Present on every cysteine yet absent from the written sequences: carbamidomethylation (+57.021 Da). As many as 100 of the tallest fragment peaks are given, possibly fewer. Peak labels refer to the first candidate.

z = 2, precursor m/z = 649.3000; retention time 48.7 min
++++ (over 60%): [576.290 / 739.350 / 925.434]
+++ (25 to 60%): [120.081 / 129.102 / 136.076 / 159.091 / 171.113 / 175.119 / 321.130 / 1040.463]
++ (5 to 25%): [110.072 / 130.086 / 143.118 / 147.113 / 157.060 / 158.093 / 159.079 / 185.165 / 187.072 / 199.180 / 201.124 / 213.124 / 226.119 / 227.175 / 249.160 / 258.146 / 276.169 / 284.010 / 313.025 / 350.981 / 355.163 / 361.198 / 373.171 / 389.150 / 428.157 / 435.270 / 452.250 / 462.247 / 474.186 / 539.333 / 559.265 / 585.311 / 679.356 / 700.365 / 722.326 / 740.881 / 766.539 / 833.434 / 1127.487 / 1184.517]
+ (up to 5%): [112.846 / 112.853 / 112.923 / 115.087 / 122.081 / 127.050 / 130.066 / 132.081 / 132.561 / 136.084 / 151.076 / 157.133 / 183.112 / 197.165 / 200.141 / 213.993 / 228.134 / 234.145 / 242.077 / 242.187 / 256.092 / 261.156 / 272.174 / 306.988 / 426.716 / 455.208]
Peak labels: y1 175.12, y2 361.20, y3 462.25, y4 576.29, y5 739.35, y6 925.43, y7 1040.46, y8 1127.49, y9 1184.52, b2 171.11, b3 258.15, b4 373.17, b6 722.33, y1-NH3 158.09, y4-NH3 559.27, b4-H2O 355.16, a2 143.12, immonium Y 136.08, immonium W 159.09
Rank 1: LGSDWYNTWR
Confidence: 99%
Also possible: n/a
Formula: C60H80N16O17
Mass error: -2.5 ppm
Explained intensity: 55%
Bond coverage: 9 of 9
Protein match: Sperm microtubule inner protein 6 (SPMIP6, Q8NCR6)
Position in protein: 102-111
Organism: Homo sapiens
Residues whose order the peaks leave open: none

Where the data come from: Sample origin: Homo sapiens. Tandem mass spectra were obtained by HCD.